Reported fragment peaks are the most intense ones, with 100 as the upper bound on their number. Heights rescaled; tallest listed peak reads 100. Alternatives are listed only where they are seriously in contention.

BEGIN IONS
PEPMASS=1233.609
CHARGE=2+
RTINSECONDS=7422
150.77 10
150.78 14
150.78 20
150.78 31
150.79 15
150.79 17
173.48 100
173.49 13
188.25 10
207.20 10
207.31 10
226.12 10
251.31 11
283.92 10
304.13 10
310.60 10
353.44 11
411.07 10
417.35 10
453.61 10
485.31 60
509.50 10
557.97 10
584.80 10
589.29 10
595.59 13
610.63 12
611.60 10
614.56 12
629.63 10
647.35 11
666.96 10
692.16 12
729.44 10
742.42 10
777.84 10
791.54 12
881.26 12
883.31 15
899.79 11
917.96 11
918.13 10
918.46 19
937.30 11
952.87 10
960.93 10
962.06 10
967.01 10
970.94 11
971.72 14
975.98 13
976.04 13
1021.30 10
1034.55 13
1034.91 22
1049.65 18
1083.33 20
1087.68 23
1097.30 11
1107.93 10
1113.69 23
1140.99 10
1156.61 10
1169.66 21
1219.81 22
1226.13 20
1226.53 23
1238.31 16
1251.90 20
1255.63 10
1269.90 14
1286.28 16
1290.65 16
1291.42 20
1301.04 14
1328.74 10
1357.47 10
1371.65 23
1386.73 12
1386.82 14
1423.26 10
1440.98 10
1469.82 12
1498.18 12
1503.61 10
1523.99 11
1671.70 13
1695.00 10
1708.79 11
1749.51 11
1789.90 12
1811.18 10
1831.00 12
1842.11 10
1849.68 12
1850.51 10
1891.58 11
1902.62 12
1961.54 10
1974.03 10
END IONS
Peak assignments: 485.31 -> y4 | 729.44 -> y6 | 304.13 -> b3
Sequence: VM(+15.99)GLGELDAFEQAAM(+15.99)AAMLPQLK
How sure: about even, 50%
Could also be: VMGLGELDAFEQAAM(+15.99)AAM(+15.99)LPQLK (less likely, 5%)
The doubt is over which residue is modified.

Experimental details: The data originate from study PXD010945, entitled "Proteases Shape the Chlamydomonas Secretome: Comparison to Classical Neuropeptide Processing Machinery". The sample under study is from Chlamydomonas reinhardtii. Proteins were cut into peptides with trypsin. For these measurements the instrument was Orbitrap Fusion and fragmentation was done by HCD.